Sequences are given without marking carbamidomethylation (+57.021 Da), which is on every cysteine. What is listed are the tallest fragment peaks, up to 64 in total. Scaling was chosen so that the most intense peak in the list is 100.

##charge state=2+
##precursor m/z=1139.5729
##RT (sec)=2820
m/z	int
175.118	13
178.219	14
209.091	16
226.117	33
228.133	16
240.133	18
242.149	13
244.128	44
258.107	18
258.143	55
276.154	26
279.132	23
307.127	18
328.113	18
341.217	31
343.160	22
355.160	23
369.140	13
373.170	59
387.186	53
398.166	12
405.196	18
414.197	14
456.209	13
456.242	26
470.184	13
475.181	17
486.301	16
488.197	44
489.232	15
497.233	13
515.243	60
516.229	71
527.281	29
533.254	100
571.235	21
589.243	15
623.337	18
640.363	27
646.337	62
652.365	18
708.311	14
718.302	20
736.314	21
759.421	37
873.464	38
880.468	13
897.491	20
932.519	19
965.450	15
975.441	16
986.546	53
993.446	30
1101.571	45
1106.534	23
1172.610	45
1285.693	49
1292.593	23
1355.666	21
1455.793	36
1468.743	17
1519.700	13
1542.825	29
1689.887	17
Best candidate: DKEDTFSGLLADLNLIQEEK - high
Modified residues: none | Theoretical neutral mass: 2277.1376 Da | Precursor error: -2.8 ppm | Explained intensity: 77% | Bonds covered: 16 of 19 | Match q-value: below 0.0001 | Precursor neutral mass: 2277.131 Da
Labelled peaks: y4 = 533.254, y4-NH3 = 516.229, y5 = 646.337, y4-H2O = 515.243, b3 = 373.170, y2-H2O = 258.143, y8 = 986.546, y3-H2O = 387.186, y11 = 1285.693, y10 = 1172.610, y9 = 1101.571, b2 = 244.128, b4 = 488.197, y7 = 873.464, y6 = 759.421, y13 = 1455.793, b2-H2O = 226.117, int LNL = 341.217, b9 = 993.446, y14 = 1542.825, y2 = 276.154, int DLNL = 456.242, b3-H2O = 355.160, b10 = 1106.534, b12 = 1292.593, int DLN = 343.160, b5-H2O = 571.235, b6 = 736.314, b6-H2O = 718.302, int QE = 258.107, y3 = 405.196, y15 = 1689.887, int LN = 228.133, b9-H2O = 975.441, b5 = 589.243, a9 = 965.450, int ADLN = 414.197, a6 = 708.311, b4-H2O = 470.184, int IQ = 242.149

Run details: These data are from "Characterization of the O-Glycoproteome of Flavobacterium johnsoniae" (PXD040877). Sampled organism(s): Flavobacterium johnsoniae UW101. Proteins were proteolysed with trypsin. Measured on Orbitrap Fusion Lumos.